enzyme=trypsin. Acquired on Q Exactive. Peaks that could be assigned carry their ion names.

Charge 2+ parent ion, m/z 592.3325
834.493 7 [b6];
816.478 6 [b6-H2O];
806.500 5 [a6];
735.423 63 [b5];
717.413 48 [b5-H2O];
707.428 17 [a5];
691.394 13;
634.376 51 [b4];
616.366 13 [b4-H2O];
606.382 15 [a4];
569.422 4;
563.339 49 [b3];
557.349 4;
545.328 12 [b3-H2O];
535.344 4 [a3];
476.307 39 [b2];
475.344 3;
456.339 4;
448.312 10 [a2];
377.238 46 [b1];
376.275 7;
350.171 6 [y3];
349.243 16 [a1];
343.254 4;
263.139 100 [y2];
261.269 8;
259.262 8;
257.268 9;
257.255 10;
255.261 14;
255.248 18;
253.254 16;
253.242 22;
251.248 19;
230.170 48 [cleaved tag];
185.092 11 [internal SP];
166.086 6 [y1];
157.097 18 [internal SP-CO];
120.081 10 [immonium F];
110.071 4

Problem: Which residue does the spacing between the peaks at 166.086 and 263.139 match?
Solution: Gap: 97.053 | Match: proline (P) | Residue mass: 97.053

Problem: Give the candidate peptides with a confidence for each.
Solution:
  (tmt)-FVSATVSPF (99%)

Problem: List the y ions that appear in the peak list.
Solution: y1, y2 and y3.

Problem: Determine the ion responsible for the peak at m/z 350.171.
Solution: The peak at m/z 350.171 is y3: the last 3 residues (SPF), charge 1+.

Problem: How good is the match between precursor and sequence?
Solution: Calculation gives m/z 592.3317, hence an error of +1.4 ppm.